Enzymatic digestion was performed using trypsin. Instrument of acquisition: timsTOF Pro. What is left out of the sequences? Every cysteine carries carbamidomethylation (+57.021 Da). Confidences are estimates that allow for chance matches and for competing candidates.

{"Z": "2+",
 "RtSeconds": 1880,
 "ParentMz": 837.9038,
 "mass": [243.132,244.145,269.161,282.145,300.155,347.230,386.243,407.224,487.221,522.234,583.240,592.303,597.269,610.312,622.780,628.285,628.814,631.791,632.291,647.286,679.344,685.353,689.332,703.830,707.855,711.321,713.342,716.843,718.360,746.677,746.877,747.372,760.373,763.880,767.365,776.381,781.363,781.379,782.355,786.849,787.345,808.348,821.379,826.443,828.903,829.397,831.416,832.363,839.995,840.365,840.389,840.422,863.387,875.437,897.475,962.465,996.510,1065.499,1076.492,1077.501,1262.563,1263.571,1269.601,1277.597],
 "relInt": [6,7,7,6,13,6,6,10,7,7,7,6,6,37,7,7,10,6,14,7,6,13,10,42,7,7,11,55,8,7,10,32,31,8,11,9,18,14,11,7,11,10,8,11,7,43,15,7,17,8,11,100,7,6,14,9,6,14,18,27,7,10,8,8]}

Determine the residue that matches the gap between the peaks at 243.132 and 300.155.
The peaks are 57.023 apart, matching glycine (G) with residue mass 57.021.

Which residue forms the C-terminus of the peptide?
Residue: histidine (H).

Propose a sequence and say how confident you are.
IEGLGENSQHGFHIH [confident, 99%]

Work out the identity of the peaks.
m/z 269.16: y2
m/z 610.31: y5
m/z 747.37: y6
m/z 875.44: y7
m/z 962.47: y8
m/z 1076.49: y9
m/z 1262.56: y11
m/z 631.79: y11++
m/z 716.84: y13++
m/z 781.36: y14++
m/z 243.13: b2
m/z 300.16: b3
m/z 713.34: b7
m/z 1065.50: b10
m/z 1269.60: b12
m/z 703.83: b13++
m/z 760.37: b14++
m/z 622.78: y11-H2O++
m/z 282.15: b3-H2O
m/z 685.35: a7
m/z 828.90: p-H2O++
m/z 829.40: p-NH3++
m/z 1263.57: y11 iso1